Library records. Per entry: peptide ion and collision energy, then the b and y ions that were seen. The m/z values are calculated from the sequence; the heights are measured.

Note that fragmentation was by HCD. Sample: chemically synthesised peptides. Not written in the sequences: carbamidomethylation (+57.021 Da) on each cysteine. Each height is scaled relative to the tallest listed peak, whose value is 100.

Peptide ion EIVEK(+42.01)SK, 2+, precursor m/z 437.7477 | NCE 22
147.11 Th, 4.0 [y1]
234.14 Th, 18.0 [y2]
243.13 Th, 18.0 [b2]
316.68 Th, 75.0 [y5^2]
342.20 Th, 2.0 [b3]
373.23 Th, 3.0 [y6^2]
404.25 Th, 42.0 [y3]
533.29 Th, 100.0 [y4]
632.36 Th, 94.0 [y5]
745.45 Th, 1.0 [y6]

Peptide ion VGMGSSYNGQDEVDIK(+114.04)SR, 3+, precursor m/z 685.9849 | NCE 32
157.10 Th, 9.0 [b2]
175.12 Th, 11.0 [y1]
262.15 Th, 17.0 [y2]
288.14 Th, 3.0 [b3]
345.16 Th, 2.0 [b4]
504.29 Th, 42.0 [y3]
617.37 Th, 41.0 [y4]
732.40 Th, 100.0 [y5]
769.37 Th, 4.0 [y12^2]
831.47 Th, 40.0 [y6]
853.35 Th, 4.0 [b9]
960.51 Th, 26.0 [y7]
1075.54 Th, 44.0 [y8]
1096.44 Th, 8.0 [b11]
1203.60 Th, 4.0 [y9]
1225.48 Th, 4.0 [b12]
1260.62 Th, 19.0 [y10]
1374.66 Th, 11.0 [y11]

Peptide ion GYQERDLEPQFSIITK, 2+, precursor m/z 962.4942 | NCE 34
147.11 Th, 18.0 [y1]
221.09 Th, 3.0 [b2]
248.16 Th, 45.0 [y2]
349.15 Th, 2.0 [b3]
361.24 Th, 22.0 [y3]
474.33 Th, 6.0 [y4]
496.23 Th, 2.0 [b8^2]
544.75 Th, 5.0 [b9^2]
561.36 Th, 7.0 [y5]
608.78 Th, 16.0 [b10^2]
634.29 Th, 4.0 [b5]
682.32 Th, 11.0 [b11^2]
708.43 Th, 3.0 [y6]
723.90 Th, 1.0 [y12^2]
725.83 Th, 10.0 [b12^2]
749.32 Th, 9.0 [b6]
862.41 Th, 11.0 [b7]
933.54 Th, 8.0 [y8]
991.45 Th, 100.0 [b8]
1088.50 Th, 2.0 [b9]
1216.56 Th, 17.0 [b10]
1363.63 Th, 4.0 [b11]
1450.66 Th, 12.0 [b12]
1563.74 Th, 10.0 [b13]
1676.83 Th, 4.0 [b14]

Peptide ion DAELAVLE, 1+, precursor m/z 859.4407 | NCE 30
148.06 Th, 17.0 [y1]
187.07 Th, 20.0 [b2]
261.14 Th, 27.0 [y2]
316.11 Th, 47.0 [b3]
429.20 Th, 76.0 [b4]
500.24 Th, 100.0 [b5]
599.30 Th, 40.0 [b6]

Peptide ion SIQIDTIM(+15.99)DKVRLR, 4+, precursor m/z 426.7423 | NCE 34
175.12 Th, 59.7 [y1]
201.12 Th, 34.7 [b2]
288.20 Th, 16.7 [y2]
311.85 Th, 2.8 [y7^3]
329.18 Th, 13.9 [b3]
336.24 Th, 100.0 [y5^2]
349.54 Th, 5.6 [y8^3]
383.23 Th, 11.1 [y9^3]
393.75 Th, 26.4 [y6^2]
421.57 Th, 11.1 [y10^3]
444.30 Th, 6.9 [y3]
467.27 Th, 66.7 [y7^2]
523.81 Th, 41.7 [y8^2]
574.33 Th, 41.7 [y9^2]
631.85 Th, 81.9 [y10^2]
671.47 Th, 4.2 [y5]
688.39 Th, 8.3 [y11^2]
786.49 Th, 2.8 [y6]

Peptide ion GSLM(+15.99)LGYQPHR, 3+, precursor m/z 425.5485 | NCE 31
145.06 Th, 4.0 [b2]
175.12 Th, 27.0 [y1]
205.12 Th, 8.0 [y3^2]
258.14 Th, 4.0 [b3]
312.18 Th, 9.0 [y2]
350.68 Th, 1.0 [y5^2]
379.19 Th, 7.0 [y6^2]
405.18 Th, 4.0 [b4]
409.23 Th, 100.0 [y3]
435.73 Th, 6.0 [y7^2]
509.25 Th, 3.0 [y8^2]
537.29 Th, 14.0 [y4]
700.35 Th, 9.0 [y5]
757.37 Th, 41.0 [y6]
870.46 Th, 13.0 [y7]

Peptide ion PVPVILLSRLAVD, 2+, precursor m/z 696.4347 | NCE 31
197.13 Th, 100.0 [b2]
294.18 Th, 5.0 [b3]
393.25 Th, 9.0 [b4]
506.33 Th, 6.0 [b5]
573.34 Th, 13.0 [y5]
598.37 Th, 71.0 [y11^2]
619.42 Th, 5.0 [b6]
647.91 Th, 3.0 [y12^2]
660.37 Th, 53.0 [y6]
732.50 Th, 2.0 [b7]
773.45 Th, 48.0 [y7]
886.54 Th, 49.0 [y8]
999.62 Th, 47.0 [y9]
1098.69 Th, 8.0 [y10]
1195.74 Th, 74.0 [y11]

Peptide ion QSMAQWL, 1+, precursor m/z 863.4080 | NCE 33
132.10 Th, 16.3 [y1]
216.10 Th, 55.1 [b2]
318.18 Th, 61.2 [y2]
347.14 Th, 100.0 [b3]
418.18 Th, 100.0 [b4]
546.23 Th, 49.0 [b5]
732.31 Th, 12.2 [b6]